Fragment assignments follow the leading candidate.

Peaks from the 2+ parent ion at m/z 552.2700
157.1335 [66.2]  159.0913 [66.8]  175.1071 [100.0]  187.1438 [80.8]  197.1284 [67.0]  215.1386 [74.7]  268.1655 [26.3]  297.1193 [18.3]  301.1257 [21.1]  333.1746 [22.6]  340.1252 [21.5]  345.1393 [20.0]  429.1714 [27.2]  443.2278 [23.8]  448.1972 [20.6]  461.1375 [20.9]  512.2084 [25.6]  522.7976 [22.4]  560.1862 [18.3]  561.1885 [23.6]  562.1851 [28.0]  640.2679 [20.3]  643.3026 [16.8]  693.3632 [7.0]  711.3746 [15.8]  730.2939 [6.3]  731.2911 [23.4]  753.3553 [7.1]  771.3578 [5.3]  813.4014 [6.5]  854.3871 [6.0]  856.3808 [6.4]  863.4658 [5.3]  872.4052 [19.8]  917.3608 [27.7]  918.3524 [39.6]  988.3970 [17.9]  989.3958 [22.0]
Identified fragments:
175.1071: y2
187.1438: a2
197.1284: b2-H2O
215.1386: b2
268.1655: b3-H2O
333.1746: y4
345.1393: TAGD internal
429.1714: DGQQ internal
443.2278: y5-H2O
643.3026: b7
753.3553: b8-H2O
771.3578: b8
854.3871: b9-H2O
872.4052: b9
Rank 1: ITAGDGQQTGGV (probable)
Molecular formula: C44H74N14O19; Theoretical neutral mass: 1102.5255 Da; Precursor neutral mass: 1102.525 Da

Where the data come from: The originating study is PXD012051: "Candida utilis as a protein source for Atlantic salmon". Source species: Salmo salar. Sample conditions: material: blood plasma. Proteins were digested with trypsin. Acquisition was done on Q Exactive.